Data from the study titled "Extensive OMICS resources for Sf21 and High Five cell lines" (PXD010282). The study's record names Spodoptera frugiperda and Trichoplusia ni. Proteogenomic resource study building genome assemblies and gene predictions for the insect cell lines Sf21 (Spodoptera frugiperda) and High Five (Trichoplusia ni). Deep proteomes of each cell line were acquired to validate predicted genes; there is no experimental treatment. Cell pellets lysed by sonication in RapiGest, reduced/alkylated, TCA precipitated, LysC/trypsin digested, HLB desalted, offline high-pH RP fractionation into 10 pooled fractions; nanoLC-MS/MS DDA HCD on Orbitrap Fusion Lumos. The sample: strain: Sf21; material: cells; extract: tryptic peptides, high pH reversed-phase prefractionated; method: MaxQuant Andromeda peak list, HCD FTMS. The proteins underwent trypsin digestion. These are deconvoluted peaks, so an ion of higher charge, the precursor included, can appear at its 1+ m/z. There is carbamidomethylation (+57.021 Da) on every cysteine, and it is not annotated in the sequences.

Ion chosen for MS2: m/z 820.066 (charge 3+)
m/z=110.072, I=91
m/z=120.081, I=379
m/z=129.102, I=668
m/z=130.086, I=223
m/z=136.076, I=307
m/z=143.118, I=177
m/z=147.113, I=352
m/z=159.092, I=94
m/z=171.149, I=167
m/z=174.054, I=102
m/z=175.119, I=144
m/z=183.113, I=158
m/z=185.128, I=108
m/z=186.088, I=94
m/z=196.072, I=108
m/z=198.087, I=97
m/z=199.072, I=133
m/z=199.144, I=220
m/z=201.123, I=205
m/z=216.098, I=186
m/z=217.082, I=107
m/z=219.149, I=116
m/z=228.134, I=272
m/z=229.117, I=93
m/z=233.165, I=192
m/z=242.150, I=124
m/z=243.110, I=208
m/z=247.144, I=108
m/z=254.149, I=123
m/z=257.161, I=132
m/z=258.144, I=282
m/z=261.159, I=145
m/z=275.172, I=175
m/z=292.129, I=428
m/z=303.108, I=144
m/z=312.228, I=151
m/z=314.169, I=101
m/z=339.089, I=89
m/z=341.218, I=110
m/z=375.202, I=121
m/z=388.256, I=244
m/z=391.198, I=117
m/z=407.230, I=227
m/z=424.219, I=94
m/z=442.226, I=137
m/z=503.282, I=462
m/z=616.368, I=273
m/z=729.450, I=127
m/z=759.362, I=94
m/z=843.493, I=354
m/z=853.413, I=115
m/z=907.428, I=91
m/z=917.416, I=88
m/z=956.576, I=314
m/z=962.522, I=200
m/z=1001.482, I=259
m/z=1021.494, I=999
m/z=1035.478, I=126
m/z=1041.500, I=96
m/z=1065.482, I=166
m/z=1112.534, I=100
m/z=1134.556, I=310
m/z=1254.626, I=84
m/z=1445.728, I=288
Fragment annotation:
147.113  y1
275.172  y2
388.256  y3
503.282  y4
616.368  y5
729.450  y6
843.493  y7
956.576  y8
129.102  y1-H2O
130.086  y1-NH3
257.161  y2-H2O
258.144  y2-NH3
143.118  a2
341.218  LNL internal
442.226  DVLN internal
Candidate sequences:
  GLKDEDNDGENTDVLNLIDLQK (90%)
Modified residues: none
Calculated mass: 2457.1871 Da
Intensity explained: 32%
Bond coverage: 8 of 21
Neutral mass: 2457.176 Da